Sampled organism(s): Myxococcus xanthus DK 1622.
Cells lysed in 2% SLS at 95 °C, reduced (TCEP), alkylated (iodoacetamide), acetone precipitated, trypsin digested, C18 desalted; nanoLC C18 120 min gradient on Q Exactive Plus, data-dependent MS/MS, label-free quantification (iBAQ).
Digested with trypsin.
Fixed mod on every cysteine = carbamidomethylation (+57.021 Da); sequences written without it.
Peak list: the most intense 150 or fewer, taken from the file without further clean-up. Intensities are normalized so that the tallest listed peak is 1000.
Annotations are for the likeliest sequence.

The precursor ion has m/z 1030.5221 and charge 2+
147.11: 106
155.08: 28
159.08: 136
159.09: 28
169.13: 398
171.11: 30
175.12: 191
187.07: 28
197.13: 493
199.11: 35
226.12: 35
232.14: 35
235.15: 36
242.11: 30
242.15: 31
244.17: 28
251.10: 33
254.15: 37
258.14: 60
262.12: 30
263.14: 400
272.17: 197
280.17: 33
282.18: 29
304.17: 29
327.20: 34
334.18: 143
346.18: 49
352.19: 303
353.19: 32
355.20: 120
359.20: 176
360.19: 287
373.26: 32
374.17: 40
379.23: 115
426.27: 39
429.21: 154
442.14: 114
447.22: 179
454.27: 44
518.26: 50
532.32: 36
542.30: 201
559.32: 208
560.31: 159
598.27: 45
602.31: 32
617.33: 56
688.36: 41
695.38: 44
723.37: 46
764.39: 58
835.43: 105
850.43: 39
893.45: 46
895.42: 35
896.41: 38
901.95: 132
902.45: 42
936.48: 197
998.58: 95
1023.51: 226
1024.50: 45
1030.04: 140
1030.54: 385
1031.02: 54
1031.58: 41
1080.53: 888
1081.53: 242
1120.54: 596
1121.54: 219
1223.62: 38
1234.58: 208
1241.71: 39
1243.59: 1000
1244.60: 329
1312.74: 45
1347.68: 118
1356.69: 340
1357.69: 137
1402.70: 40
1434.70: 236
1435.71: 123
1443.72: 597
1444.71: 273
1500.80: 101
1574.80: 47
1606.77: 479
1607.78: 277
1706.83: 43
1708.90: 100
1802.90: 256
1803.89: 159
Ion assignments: y(1) = 175.12, y(2) = 272.17, y(3) = 359.20, y(5) = 559.32, y(6) = 688.36, y(7) = 835.43, y(8) = 936.48, y(9) = 1023.51, y(10) = 1080.53, y(11) = 1243.59, y(12) = 1356.69, y(13) = 1443.72, y(14) = 1606.77, y(16) = 1802.90, y(16)^2 = 901.95, b(2) = 159.08, b(3) = 258.14, b(4) = 355.20, b(5) = 454.27, b(6) = 617.33, y(5)-17 = 542.30, y(16)-17^2 = 893.45, a(4) = 327.20, a(5) = 426.27, int(VP-28) = 169.13, int(VP) = 197.13, int(VY-28) = 235.15, int(YS) = 251.10, int(GVP) = 254.15, int(VY) = 263.14, int(LYG) = 334.18, int(PVY) = 360.19, int(PVYS) = 447.22, int(PVYSL) = 560.31, int(PVYSLY) = 723.37, y(16)^2 M+1 = 902.45, y(9) M+1 = 1024.50, y(10) M+1 = 1081.53, y(11) M+1 = 1244.60, y(12) M+1 = 1357.69, y(14) M+1 = 1607.78, y(16) M+1 = 1803.89
Top candidate: TGVPVYSLYGSTFESLSPR
Est. probability: 0.99
Mods: none; Molecular formula: C94H142N22O30; Matched intensity: 66%; Cleavages seen: 16 of 18; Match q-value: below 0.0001; Source protein: DUF1343 domain-containing protein (MXAN_4187, Q1D4R1); Position in protein: 93-111; Species: Myxococcus xanthus; Stretches of unproven order: T1-G2, S15-L16